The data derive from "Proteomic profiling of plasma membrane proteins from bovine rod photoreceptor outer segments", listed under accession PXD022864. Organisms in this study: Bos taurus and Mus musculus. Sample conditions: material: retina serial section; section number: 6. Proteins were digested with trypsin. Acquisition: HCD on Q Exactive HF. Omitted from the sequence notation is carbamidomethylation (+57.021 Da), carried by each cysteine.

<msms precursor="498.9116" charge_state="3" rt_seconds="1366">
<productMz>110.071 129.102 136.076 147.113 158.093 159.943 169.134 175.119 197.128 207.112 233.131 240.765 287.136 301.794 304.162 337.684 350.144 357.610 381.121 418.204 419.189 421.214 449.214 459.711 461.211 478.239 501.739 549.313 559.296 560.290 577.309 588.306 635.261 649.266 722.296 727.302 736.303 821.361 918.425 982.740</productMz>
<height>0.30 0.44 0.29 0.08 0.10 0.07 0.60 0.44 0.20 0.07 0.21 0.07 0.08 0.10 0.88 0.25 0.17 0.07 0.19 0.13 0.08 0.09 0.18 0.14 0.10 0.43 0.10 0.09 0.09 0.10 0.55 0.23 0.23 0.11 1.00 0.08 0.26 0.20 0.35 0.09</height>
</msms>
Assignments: 175.12 y1+; 304.16 y2+; 419.19 y3+; 635.26 y5+; 722.30 y6+; 821.36 y7+; 918.43 y8+; 459.71 y8++; 478.24 b4+; 577.31 b5+; 337.68 b6++; 158.09 y1-NH3+; 287.14 y2-NH3+; 461.21 b4-NH3+; 559.30 b5-H2O+; 560.29 b5-NH3+; 549.31 a5+; 169.13 VP-CO internal; 197.13 VP internal; 350.14 PDH internal; 449.21 PDHV internal; 110.07 Imm-H
Putative IDs:
- KPDHVPVSSEDER (99%)
Modified residues: none
Elemental formula: C62H99N19O24
Calculated monoisotopic mass: 1493.7110 Da
Share of listed intensity explained: 71%
Bond coverage: 8 of 12
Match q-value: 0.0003
Taxon: Mus musculus
Observed mass: 1493.713 Da